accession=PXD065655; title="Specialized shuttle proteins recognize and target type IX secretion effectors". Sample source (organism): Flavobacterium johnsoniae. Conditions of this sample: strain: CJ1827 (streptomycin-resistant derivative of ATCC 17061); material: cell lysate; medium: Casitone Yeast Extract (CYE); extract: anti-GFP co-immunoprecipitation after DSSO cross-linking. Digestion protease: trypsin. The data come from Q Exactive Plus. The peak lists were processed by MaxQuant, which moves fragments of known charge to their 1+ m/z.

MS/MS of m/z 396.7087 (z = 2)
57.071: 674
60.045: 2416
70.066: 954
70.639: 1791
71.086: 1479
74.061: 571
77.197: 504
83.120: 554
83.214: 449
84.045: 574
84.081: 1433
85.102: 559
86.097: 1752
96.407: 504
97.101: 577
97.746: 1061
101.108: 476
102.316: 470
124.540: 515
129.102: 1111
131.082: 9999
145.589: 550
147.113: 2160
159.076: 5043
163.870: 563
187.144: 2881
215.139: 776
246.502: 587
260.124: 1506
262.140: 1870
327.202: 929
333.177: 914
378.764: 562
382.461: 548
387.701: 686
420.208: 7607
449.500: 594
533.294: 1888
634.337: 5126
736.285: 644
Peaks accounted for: a1 at 60.045 | imm(T) at 74.061 | imm(K-NH3) at 84.081 | imm(L/I) at 86.097 | imm(K) at 101.108 | y1-H2O at 129.102 | a2 at 131.082 | y1 at 147.113 | b2 at 159.076 | int(TI-CO) at 187.144 | int(TI) at 215.139 | b3 at 260.124 | y2 at 262.140 | y3 at 333.177 | precursor-H2O++ at 387.701 | y4 at 420.208 | y5 at 533.294 | y6 at 634.337
Sequence: SATISADK
Posterior probability: 99%
Modifications: none
Chemical formula: C32H57N9O14
Theoretical neutral mass: 791.4025 Da
Mass error: +0.4 ppm
Cleavages seen: 6 of 7
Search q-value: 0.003
Neutral mass: 791.403 Da
Peptide ends: one end was not made by the enzyme
Order taken from the database: S1-A2